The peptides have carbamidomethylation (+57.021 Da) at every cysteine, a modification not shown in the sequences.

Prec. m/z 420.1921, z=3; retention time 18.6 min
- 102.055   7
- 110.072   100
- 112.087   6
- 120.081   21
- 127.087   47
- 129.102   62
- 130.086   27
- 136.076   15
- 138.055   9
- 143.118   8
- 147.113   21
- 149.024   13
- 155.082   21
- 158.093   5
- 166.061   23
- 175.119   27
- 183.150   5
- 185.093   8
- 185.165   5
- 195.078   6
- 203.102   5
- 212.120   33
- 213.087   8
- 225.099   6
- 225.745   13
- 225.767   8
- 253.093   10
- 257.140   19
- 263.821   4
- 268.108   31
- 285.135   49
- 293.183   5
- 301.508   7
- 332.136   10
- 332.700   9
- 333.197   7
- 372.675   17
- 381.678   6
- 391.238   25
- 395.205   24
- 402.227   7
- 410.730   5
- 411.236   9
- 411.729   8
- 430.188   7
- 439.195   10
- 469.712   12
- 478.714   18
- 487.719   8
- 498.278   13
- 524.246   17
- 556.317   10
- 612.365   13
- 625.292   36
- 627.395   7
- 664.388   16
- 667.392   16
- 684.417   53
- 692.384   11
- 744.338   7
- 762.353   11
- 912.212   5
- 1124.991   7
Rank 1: FHPDHTEGYR - almost certain, 99%
Modifications: none | Chemical formula: C56H75N17O17 | Error: +1.4 ppm | Backbone bonds with an ion: 7 of 9 | Organism: Streptomyces peucetius | Stretches of unproven order: F1-H2, G8-Y9
Ion assignments: 102.06: imm. E, 110.07: imm. H, 112.09: imm. R-NH3, 120.08: imm. F, 136.08: imm. Y, 158.09: y1-NH3, 175.12: y1, 257.14: a2, 285.14: b2, 372.68: y6-H2O++, 381.68: y6++, 395.21: y3, 430.19: y7-H2O++, 439.20: y7++, 478.71: y8-H2O++, 487.72: y8++, 524.25: y4, 625.29: y5, 744.34: y6-H2O, 762.35: y6

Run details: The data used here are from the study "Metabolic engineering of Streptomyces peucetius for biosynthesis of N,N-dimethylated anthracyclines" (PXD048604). Sample source (organism): Streptomyces peucetius subsp. caesius. The peptides result from digestion with trypsin. Fragmentation was carried out by HCD, with Q Exactive HF as the instrument.